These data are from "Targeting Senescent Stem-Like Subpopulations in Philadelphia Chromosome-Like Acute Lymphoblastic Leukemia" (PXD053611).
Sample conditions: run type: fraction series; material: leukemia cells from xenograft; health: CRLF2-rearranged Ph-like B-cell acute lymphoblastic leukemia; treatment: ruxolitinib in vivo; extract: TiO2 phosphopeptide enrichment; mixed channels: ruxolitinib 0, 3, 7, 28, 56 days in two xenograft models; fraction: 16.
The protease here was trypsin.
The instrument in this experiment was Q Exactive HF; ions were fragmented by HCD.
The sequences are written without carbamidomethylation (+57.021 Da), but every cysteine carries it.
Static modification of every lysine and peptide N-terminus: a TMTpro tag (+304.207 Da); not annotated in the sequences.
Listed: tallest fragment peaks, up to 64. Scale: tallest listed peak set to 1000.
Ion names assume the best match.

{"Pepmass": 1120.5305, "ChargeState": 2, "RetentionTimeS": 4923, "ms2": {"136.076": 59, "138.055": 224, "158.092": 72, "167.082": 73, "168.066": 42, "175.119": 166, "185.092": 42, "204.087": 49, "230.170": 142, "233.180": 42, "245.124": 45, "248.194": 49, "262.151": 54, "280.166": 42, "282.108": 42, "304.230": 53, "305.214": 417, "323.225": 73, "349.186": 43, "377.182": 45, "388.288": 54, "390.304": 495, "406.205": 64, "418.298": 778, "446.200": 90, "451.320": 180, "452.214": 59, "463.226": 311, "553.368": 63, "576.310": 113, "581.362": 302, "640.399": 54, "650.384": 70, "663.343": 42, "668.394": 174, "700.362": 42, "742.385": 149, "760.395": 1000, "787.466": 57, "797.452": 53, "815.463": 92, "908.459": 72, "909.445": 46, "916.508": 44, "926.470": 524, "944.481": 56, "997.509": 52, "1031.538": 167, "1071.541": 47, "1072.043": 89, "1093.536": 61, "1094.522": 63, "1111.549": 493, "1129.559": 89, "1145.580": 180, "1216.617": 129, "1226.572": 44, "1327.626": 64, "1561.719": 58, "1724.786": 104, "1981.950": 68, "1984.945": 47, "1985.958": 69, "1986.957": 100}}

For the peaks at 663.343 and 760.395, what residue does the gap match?
A difference of 97.052 is observed; it matches proline (P), residue mass 97.053.

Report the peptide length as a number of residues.
18 amino acid residues.

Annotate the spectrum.
175.119 (y1 +R) | 262.151 (y2 +S) | 349.186 (y3 +S) | 406.205 (y4 +G) | 463.226 (y5 +G) | 576.310 (y6 +I) | 663.343 (y7 +S) | 760.395 (y8 +P) | 418.298 (b1 +I) | 581.362 (b2 +Y) | 668.394 (b3 +S) | 815.463 (b4 +F) | 916.508 (b5 +T) | 1031.538 (b6 +D) | 1145.580 (b7 +N) | 1216.617 (b8 +A) | 158.092 (y1-17) | 245.124 (y2-17) | 446.200 (y5-17) | 742.385 (y8-18) | 926.470 (y10-98) | 997.509 (y11-98) | 1111.549 (y12-98) | 1226.572 (y13-98) | 1327.626 (y14-98) | 1561.719 (y16-98) | 1724.786 (y17-98) | 650.384 (b3-18) | 797.452 (b4-18) | 390.304 (a1) | 553.368 (a2) | 640.399 (a3) | 787.466 (a4) | 1071.541 (precursor-98^2) | 167.082 (int(PS-18)) | 185.092 (int(PS)) | 136.076 (imm. Y) | 305.214 (cleaved tag) | 1072.043 (precursor-98^2 iso1)

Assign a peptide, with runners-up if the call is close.
1) IYSFTDNAPS(+79.97)PSIGGSSR (prob. 0.99)

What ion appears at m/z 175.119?
At m/z 175.119 the ion is y1, which denotes the last residue (R), charge 1+.